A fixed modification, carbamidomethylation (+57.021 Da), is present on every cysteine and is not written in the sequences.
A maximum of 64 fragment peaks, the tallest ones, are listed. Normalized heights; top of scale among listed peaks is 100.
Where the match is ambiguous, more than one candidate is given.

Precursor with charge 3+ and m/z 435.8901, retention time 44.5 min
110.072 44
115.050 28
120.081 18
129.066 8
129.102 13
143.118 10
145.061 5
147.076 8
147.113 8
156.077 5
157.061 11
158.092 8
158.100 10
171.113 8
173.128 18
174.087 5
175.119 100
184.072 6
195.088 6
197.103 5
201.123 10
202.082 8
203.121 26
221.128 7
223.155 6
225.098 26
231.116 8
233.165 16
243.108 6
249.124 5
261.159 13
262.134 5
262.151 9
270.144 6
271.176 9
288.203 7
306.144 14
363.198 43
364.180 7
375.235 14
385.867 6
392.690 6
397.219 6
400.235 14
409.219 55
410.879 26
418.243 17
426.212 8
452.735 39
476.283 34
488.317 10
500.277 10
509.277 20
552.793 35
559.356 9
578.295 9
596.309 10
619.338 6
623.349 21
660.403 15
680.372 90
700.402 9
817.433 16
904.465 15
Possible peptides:
1. GGSSLSHGFLTSR	99%
Modifications: none | Monoisotopic mass: 1304.6473 Da | Precursor mass error: +0.9 ppm | Backbone bonds with an ion: 11 of 12 | Protein: Mitochondrial inner membrane protein (A0A0F7SFI1) | Protein's organism: Phaffia rhodozyma | Observed mass: 1304.648 Da | Stretches of unproven order: none
Peak identities: {"y1": 175.119, "y6": 680.372, "y7^2": 409.219, "imm H": 110.072, "y3": 363.198, "y8^2": 452.735, "y10^2": 552.793, "y4": 476.283, "b2": 115.050, "internal SH": 225.098, "y5": 623.349, "y9^2": 509.277, "internal SL-CO": 173.128, "imm F": 120.081, "internal FL-CO": 233.165, "y7": 817.433, "y8": 904.465, "internal FL": 261.159, "internal SL": 201.123, "y11^2": 596.309, "y9-H2O^2": 500.277, "y2": 262.151, "b3": 202.082, "y1-NH3": 158.092, "internal HG": 195.088, "b3-H2O": 184.072, "internal SH-CO": 197.103, "a3": 174.087, "internal GS": 145.061}

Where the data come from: Species: Phaffia rhodozyma. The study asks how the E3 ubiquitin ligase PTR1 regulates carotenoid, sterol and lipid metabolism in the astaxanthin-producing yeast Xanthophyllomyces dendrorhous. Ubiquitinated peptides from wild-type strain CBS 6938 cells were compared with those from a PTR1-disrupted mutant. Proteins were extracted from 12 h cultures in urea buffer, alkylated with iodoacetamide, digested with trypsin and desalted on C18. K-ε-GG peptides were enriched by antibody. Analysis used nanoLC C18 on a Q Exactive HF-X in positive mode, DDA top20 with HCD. Sample conditions: strain: CBS 6938; genotype: wild type; material: cells; time: 12 h culture; extract: K-ε-GG ubiquitin remnant peptide enrichment. Digested with trypsin. Acquisition details: instrument Q Exactive HF-X, fragmentation HCD.